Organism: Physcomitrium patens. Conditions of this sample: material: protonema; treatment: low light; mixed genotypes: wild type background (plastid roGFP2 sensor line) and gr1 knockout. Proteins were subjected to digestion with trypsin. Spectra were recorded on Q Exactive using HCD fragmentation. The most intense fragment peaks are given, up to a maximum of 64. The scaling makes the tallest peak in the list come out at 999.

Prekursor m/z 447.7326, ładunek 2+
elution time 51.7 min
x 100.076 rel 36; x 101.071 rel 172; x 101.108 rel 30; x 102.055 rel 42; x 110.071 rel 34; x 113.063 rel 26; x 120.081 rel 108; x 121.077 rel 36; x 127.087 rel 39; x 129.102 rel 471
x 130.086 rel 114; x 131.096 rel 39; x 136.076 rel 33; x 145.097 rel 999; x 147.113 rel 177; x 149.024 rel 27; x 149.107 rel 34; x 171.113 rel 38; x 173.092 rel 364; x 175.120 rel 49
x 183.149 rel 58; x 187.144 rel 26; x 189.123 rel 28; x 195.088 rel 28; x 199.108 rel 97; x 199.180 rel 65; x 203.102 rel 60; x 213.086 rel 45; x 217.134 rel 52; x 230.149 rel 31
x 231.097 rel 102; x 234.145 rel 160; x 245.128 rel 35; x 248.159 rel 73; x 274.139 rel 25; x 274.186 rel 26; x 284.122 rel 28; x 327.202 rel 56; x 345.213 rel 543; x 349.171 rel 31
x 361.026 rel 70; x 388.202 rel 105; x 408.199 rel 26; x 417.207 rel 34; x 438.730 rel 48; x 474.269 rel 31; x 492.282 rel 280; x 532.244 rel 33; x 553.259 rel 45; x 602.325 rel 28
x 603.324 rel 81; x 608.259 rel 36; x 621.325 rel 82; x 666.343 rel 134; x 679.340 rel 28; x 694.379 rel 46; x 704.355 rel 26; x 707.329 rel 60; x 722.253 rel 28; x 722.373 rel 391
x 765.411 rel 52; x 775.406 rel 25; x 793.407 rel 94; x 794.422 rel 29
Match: TATEFPTK
P(correct): 99%
Formula: C40H63N9O14
Explained intensity: 73%
Cleavages seen: 7 of 7
Protein match: Glyceraldehyde-3-phosphate dehydrogenase (LOC112283220, A0A2K1KDS4)
Location: 77-84
Neutral mass: 893.451 Da
Cleavage: one end was not made by the enzyme
Peak identities:
147.113: y1
248.159: y2
345.213: y3
492.282: y4
621.325: y5
722.373: y6
793.407: y7
173.092: b2
274.139: b3
129.102: y1-H2O
130.086: y1-NH3
230.149: y2-H2O
327.202: y3-H2O
474.269: y4-H2O
704.355: y6-H2O
775.406: y7-H2O
388.202: y7-H2O^2+
532.244: b5-H2O
145.097: a2
438.730: precursor-H2O^2+
171.113: PT-CO internal
199.108: PT internal
203.102: TE-CO internal
213.086: TE-H2O internal
217.134: FP-CO internal
231.097: TE internal
245.128: FP internal
101.108: immonium K
102.055: immonium E
120.081: immonium F